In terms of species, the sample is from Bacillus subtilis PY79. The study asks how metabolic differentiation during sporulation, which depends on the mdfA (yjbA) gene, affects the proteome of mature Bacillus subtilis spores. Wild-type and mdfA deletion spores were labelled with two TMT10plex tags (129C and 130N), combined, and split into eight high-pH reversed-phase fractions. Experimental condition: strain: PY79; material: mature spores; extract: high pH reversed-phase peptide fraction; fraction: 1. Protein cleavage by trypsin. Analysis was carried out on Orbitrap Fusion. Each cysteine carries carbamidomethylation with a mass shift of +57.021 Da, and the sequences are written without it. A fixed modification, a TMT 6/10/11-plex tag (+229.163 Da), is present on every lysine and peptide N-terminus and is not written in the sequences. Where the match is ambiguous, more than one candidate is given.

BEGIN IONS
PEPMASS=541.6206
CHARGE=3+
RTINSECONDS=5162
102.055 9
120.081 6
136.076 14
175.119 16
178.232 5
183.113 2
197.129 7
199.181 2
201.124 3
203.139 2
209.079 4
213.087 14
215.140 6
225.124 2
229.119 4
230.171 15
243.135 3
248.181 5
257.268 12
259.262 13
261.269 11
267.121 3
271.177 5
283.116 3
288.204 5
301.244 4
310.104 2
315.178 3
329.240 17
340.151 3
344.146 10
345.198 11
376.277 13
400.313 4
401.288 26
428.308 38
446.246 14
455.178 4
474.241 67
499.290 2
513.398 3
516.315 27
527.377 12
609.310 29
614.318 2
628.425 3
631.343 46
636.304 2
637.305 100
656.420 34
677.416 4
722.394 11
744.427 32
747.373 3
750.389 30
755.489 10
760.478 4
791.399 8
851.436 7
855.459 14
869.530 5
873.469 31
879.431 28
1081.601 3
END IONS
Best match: DEYIEIDDLLR, confident
Modifications: only the fixed ones | Chemical formula: C69[13C]4H116N15[15N]O25 | Theoretical neutral mass: 1621.8402 Da | Explained intensity: 68% | Bonds covered: 10 of 10 | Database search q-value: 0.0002 | Species: Bacillus subtilis | Precursor neutral mass: 1621.840 Da
Assignments: 175.119 -> y1, 288.204 -> y2, 401.288 -> y3, 516.315 -> y4, 631.343 -> y5, 744.427 -> y6, 873.469 -> y7, 345.198 -> b1, 474.241 -> b2, 637.305 -> b3, 750.389 -> b4, 879.431 -> b5, 271.177 -> y2-NH3, 499.290 -> y4-NH3, 614.318 -> y5-NH3, 855.459 -> y7-H2O, 446.246 -> a2, 609.310 -> a3, 722.394 -> a4, 851.436 -> a5, 201.124 -> int(ID-CO), 215.140 -> int(IE-CO), 225.124 -> int(IE-H2O), 229.119 -> int(ID), 243.135 -> int(IE), 344.146 -> int(IDD), 102.055 -> immonium E, 136.076 -> immonium Y, 230.171 -> cleaved tag